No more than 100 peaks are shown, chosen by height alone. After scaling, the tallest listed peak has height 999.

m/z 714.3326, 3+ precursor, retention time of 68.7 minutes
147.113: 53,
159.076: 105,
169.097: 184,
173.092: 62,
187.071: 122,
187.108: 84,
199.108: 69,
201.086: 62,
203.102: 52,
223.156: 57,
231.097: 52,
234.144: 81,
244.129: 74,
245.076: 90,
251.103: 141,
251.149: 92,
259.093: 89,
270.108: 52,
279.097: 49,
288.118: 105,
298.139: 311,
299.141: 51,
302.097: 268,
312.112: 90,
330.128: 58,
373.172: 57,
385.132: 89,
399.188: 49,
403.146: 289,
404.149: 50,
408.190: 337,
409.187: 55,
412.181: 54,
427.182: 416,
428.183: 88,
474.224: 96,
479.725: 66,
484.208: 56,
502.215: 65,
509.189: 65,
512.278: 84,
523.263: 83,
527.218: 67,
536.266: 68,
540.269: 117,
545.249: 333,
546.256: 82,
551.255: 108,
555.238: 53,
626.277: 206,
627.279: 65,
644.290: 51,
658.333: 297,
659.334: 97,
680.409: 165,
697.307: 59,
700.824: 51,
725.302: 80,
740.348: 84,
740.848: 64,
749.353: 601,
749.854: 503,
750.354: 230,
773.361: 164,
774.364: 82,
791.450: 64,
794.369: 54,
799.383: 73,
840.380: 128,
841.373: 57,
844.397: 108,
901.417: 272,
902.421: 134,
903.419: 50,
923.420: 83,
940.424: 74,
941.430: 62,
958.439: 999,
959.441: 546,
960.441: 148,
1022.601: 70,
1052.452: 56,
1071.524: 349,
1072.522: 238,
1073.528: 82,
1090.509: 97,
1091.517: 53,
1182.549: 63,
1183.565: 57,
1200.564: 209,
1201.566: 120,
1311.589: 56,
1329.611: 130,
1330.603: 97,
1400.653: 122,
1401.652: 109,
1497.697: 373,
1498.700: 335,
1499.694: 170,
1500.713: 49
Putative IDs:
- AATGEDVPAEELGGADLHC[+71.0371]SK: 0.90
Chemical formula: C88H141N25O35S; Mass error: +0.8 ppm; Bond coverage: 15 of 20; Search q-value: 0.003; Measured neutral mass: 2139.976 Da
Labelled peaks: [(147.11, "y1"), (234.14, "y2"), (408.19, "y3"), (545.25, "y4"), (658.33, "y5"), (773.36, "y6"), (844.40, "y7"), (901.42, "y8"), (958.44, "y9"), (479.73, "y9++"), (1071.52, "y10"), (536.27, "y10++"), (1200.56, "y11"), (1329.61, "y12"), (1400.65, "y13"), (700.82, "y13++"), (1497.70, "y14"), (749.35, "y14++"), (244.13, "b3"), (644.29, "b7"), (940.42, "y9-H2O"), (1182.55, "y11-H2O"), (1311.59, "y12-H2O"), (740.35, "y14-H2O++"), (412.18, "b5-H2O"), (626.28, "b7-H2O"), (794.37, "b9-H2O"), (1052.45, "b11-H2O"), (159.08, "int. TG"), (169.10, "int. PA"), (173.09, "int. AT"), (187.07, "int. GE"), (201.09, "int. AE"), (223.16, "int. LH-CO"), (231.10, "int. EE-CO"), (245.08, "int. ED"), (251.15, "int. LH"), (259.09, "int. EE"), (270.11, "int. TGE-H2O"), (288.12, "int. TGE"), (298.14, "int. PAE"), (302.10, "int. GED"), (312.11, "int. HC[+71.0371]"), (330.13, "int. AEE"), (403.15, "int. TGED"), (427.18, "int. PAEE"), (540.27, "int. PAEEL"), (299.14, "int. PAE 13C"), (404.15, "int. TGED 13C"), (428.18, "int. PAEE 13C"), (546.26, "y4 13C"), (627.28, "b7-H2O 13C"), (659.33, "y5 13C"), (740.85, "y14-H2O++ 13C"), (749.85, "y14++ 13C"), (750.35, "y14++ 13C2"), (774.36, "y6 13C"), (902.42, "y8 13C"), (903.42, "y8 13C2"), (941.43, "y9-H2O 13C"), (959.44, "y9 13C"), (960.44, "y9 13C2"), (1072.52, "y10 13C"), (1073.53, "y10 13C2"), (1201.57, "y11 13C"), (1401.65, "y13 13C"), (1498.70, "y14 13C"), (1499.69, "y14 13C2")]

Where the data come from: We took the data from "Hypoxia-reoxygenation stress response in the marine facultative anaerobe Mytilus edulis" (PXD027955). The analysed material came from Mytilus edulis. Sample details: material: digestive gland mitochondria; extract: phosphoprotein enrichment; treatment: hypoxia-reoxygenation (10 min anoxia, 15 min reoxygenation). Protease: trypsin. MS instrument: Q Exactive.